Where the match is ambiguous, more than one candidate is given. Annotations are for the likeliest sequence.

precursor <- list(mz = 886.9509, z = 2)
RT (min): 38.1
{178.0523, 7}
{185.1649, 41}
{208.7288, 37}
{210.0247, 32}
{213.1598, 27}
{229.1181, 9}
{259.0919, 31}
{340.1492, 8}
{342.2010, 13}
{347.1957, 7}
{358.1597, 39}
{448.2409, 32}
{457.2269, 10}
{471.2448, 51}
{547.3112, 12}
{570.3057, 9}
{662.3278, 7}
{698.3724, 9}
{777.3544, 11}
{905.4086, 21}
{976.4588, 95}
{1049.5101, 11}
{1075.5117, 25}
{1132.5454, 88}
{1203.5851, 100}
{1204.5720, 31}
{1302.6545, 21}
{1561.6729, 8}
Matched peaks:
mz,ion
185.1649,a(2)
213.1598,b(2)
229.1181,int. VE
259.0919,int. EE
340.1492,int. VEE-H2O
342.2010,b(3)
347.1957,y(3)
358.1597,int. VEE
448.2409,y(4)
457.2269,int. VEEV
471.2448,b(4)
547.3112,y(5)
570.3057,b(5)
662.3278,y(6)
698.3724,b(7)
777.3544,y(7)
905.4086,y(8)
976.4588,y(9)
1075.5117,y(10)
1132.5454,y(11)
1203.5851,y(12)
1302.6545,y(13)
Candidates: {"IVEEVAGVAQDDVTAEK": 0.99}
Modified residues: none | Error: +1.8 ppm | Explained intensity: 84% | Bond coverage: 13 of 16 | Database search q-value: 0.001 | Organism: Amycolatopsis mediterranei | Peptide ends: one end was not made by the enzyme

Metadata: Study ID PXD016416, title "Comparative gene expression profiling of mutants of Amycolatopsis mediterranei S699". This one is from Amycolatopsis mediterranei S699. Protease for the digest: trypsin. MS instrument: Q Exactive.